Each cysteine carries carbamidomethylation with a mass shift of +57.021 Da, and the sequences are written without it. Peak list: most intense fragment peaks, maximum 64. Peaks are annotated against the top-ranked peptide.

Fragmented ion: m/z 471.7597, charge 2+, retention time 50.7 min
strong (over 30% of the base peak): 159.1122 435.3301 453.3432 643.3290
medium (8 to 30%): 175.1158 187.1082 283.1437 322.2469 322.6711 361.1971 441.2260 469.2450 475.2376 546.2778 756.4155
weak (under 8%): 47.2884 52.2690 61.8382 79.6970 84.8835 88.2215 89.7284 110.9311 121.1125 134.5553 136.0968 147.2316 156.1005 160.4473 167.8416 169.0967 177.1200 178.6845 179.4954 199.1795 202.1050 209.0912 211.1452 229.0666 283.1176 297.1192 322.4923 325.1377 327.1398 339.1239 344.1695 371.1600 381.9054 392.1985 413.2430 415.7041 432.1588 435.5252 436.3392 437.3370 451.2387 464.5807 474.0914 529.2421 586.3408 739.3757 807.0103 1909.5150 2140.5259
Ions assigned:
a2: 159.1122
b2-H2O: 169.0967
y1: 175.1158
b2: 187.1082
int LP: 211.1452
y2-NH3: 344.1695
y2: 361.1971
y3: 475.2376
y4-NH3: 529.2421
y4: 546.2778
y5: 643.3290
y6-NH3: 739.3757
y6: 756.4155
Match: SVLPANWR
Est. probability: 0.99
Alternative assignments: none
Modified residues: none
Formula: C43H67N13O11
Theoretical neutral mass: 941.5083 Da
Residues whose order the peaks leave open: S1-V2

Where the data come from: Material from Chlamydomonas reinhardtii was analysed. The study examines how the green alga Chlamydomonas reinhardtii adapts to moderate salt stress, which raises neutral lipid content without slowing growth. Exponential-phase cultures were given 0.1 M NaCl or plain TAP medium for 24 hours, and the nuclear proteome was compared in three biological replicates per condition. Protein cleavage by trypsin. The mass spectrometer used for acquisition was maXis.